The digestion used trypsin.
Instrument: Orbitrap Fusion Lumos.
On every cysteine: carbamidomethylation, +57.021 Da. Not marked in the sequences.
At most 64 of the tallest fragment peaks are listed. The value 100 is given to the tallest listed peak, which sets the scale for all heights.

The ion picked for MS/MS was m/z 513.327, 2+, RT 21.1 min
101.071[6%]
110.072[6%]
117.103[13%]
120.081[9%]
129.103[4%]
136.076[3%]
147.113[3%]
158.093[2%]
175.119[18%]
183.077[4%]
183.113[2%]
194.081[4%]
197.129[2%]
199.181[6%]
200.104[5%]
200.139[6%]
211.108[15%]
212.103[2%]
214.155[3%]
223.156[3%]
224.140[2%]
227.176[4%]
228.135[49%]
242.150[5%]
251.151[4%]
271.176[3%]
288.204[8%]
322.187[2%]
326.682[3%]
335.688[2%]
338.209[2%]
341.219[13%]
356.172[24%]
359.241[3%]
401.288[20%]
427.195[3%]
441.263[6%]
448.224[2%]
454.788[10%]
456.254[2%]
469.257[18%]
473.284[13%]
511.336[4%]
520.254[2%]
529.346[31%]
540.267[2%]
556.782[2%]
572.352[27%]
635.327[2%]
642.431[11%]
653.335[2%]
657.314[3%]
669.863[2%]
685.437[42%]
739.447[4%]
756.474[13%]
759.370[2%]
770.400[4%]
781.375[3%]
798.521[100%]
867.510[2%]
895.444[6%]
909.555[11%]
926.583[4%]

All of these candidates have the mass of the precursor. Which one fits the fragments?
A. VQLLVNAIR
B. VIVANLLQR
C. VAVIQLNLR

The answer is VQLLVNAIR, option A. How many b and y ions match? 10 for A, 3 for B and 4 for C.

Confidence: 99%
Explained peaks: 175.12 -> y1, 288.20 -> y2, 359.24 -> y3, 473.28 -> y4, 572.35 -> y5, 685.44 -> y6, 798.52 -> y7, 926.58 -> y8, 228.14 -> b2, 341.22 -> b3, 158.09 -> y1-NH3, 271.18 -> y2-NH3, 456.25 -> y4-NH3, 909.56 -> y8-NH3, 211.11 -> b2-NH3, 200.14 -> a2, 199.18 -> int. LL-CO, 214.16 -> int. QL-CO, 227.18 -> int. LL, 242.15 -> int. QL, 101.07 -> imm(Q)